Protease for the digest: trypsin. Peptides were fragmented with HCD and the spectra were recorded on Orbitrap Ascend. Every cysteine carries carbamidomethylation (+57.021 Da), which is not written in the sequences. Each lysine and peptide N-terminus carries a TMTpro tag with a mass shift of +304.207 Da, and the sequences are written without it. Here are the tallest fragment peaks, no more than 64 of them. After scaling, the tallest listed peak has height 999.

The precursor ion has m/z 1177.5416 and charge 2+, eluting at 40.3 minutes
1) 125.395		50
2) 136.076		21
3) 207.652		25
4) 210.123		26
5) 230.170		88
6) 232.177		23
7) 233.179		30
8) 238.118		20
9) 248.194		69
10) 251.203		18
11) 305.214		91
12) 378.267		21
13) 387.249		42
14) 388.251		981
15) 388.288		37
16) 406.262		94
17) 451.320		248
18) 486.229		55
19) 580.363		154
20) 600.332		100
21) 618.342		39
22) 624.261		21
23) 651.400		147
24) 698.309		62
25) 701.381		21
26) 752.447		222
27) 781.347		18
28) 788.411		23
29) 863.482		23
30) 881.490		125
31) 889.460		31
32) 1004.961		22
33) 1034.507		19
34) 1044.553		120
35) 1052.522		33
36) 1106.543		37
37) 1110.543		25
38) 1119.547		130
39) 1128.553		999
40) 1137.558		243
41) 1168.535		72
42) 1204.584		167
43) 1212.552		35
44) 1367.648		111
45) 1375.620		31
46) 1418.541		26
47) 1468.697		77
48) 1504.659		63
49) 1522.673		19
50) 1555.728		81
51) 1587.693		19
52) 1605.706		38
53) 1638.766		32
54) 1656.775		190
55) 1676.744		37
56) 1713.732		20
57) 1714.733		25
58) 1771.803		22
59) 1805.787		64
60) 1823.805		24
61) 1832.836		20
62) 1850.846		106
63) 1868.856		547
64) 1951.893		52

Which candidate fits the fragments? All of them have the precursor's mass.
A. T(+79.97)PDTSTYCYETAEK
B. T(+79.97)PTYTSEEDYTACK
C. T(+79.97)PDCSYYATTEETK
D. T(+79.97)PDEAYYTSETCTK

The answer is A. Per candidate, the matched b and y ions number 15 for A, 4 for B, 6 for C and 6 for D.

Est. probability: 99%
Fragment ions:
451.32	y1
580.36	y2
651.40	y3
752.45	y4
881.49	y5
1044.55	y6
1204.58	y7
1367.65	y8
1468.70	y9
1555.73	y10
1656.78	y11
1771.80	y12
1868.86	y13
486.23	b1
698.31	b3
863.48	y5-H2O
1638.77	y11-H2O
1850.85	y13-H2O
600.33	b3-H3PO4
701.38	b4-H3PO4
781.35	b4-H2O
788.41	b5-H3PO4
889.46	b6-H3PO4
1052.52	b7-H3PO4
1212.55	b8-H3PO4
1375.62	b9-H3PO4
1504.66	b10-H3PO4
1605.71	b11-H3PO4
1676.74	b12-H3PO4
1805.79	b13-H3PO4
1128.55	precursor-H3PO4++
1168.54	precursor-H2O++
136.08	Y immonium
305.21	intact tag